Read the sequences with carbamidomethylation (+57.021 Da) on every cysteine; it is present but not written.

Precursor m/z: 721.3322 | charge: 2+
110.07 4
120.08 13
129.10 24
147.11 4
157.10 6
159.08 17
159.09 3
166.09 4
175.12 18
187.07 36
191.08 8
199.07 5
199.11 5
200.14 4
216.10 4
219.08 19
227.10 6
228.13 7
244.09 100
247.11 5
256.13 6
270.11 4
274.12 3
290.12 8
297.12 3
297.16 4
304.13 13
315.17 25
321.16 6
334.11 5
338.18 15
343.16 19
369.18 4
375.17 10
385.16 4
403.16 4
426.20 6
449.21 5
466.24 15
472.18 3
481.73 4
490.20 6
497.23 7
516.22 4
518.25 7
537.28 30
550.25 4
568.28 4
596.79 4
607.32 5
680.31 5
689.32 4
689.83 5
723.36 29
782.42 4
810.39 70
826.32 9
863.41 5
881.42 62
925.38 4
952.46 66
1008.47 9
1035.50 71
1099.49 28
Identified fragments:
| m/z | ion |
|---|---|
| 129.10 | internal-GV-28 |
| 157.10 | internal-GV |
| 159.08 | a_2 |
| 159.09 | imm. W |
| 175.12 | y_1 |
| 187.07 | b_2 |
| 191.08 | internal-M(ox)A-28 |
| 216.10 | a_3 |
| 219.08 | internal-M(ox)A |
| 228.13 | internal-AGV |
| 244.09 | b_3 |
| 247.11 | internal-VM(ox) |
| 274.12 | internal-SW |
| 290.12 | internal-M(ox)AA |
| 304.13 | internal-GVM(ox) |
| 315.17 | a_4 |
| 321.16 | y_2-17 |
| 338.18 | y_2 |
| 343.16 | b_4 |
| 375.17 | internal-AGVM(ox) |
| 426.20 | b_5-64 |
| 449.21 | y_3-17 |
| 466.24 | y_3 |
| 472.18 | b_5-18 |
| 490.20 | b_5 |
| 497.23 | b_6-64 |
| 518.25 | y_9-64^2 |
| 537.28 | y_4 |
| 550.25 | y_9^2 |
| 568.28 | b_7-64 |
| 689.32 | precursor-64^2 |
| 689.83 | precursor-64^2 M+1 |
| 723.36 | y_5 |
| 810.39 | y_6 |
| 863.41 | y_7-18 |
| 881.42 | y_7 |
| 952.46 | y_8 |
| 1035.50 | y_9-64 |
| 1099.49 | y_9 |
Best match: DAGVM(ox)AASWAQYR - 0.99
Mods: oxidation on M5
Chemical formula: C62H92N18O20S
Calculated mass: 1440.6456 Da
Error: +2.9 ppm
Share of listed intensity explained: 86%
Neutral mass: 1440.650 Da

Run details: The proteins were cleaved with trypsin. Data were collected with HCD fragmentation on Q Exactive.